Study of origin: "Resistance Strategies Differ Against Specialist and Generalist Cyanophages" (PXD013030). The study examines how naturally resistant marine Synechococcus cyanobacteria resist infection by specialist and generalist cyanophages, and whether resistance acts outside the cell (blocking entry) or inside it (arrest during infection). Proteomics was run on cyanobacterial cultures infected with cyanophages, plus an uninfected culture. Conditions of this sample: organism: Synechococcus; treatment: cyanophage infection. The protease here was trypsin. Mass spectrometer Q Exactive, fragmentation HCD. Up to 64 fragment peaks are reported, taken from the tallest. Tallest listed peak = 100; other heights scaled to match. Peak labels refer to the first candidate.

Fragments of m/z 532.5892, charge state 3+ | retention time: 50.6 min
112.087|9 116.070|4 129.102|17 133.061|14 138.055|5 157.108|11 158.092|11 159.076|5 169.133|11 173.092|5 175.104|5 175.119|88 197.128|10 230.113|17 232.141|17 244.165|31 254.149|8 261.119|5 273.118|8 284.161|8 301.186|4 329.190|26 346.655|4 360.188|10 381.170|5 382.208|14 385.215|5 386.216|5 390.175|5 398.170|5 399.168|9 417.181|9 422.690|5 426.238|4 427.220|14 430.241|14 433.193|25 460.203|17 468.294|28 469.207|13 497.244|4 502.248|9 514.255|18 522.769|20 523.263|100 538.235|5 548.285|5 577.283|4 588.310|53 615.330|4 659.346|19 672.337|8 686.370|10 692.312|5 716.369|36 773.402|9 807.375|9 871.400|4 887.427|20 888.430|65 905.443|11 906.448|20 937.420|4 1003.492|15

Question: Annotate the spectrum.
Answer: {"y1": 175.119, "y2": 232.141, "y3": 329.190, "y4": 430.241, "y6": 588.310, "y7": 659.346, "y8": 716.369, "y14^2+": 672.337, "b4": 538.235, "b6": 692.312, "b6^2+": 346.655, "b7^2+": 390.175, "b9": 937.420, "b9^2+": 469.207, "y1-18": 157.108, "y1-17": 158.092, "y5-17": 514.255, "y10-17": 887.427, "b7-18^2+": 381.170, "b9-18^2+": 460.203, "internal TGA": 230.113, "Imm-R-17": 112.087}

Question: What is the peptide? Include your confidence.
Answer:
- N[Deamidated]HREPGSTGAGTTPGR (confident)

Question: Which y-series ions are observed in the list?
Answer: y1, y2, y3, y4, y6, y7, y8 and y14.

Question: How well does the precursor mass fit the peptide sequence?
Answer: Since the calculated m/z is 532.5889, the error works out to +0.6 ppm.

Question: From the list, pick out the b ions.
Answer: b4, b6, b7 and b9.

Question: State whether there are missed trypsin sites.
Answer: 1, namely after R3.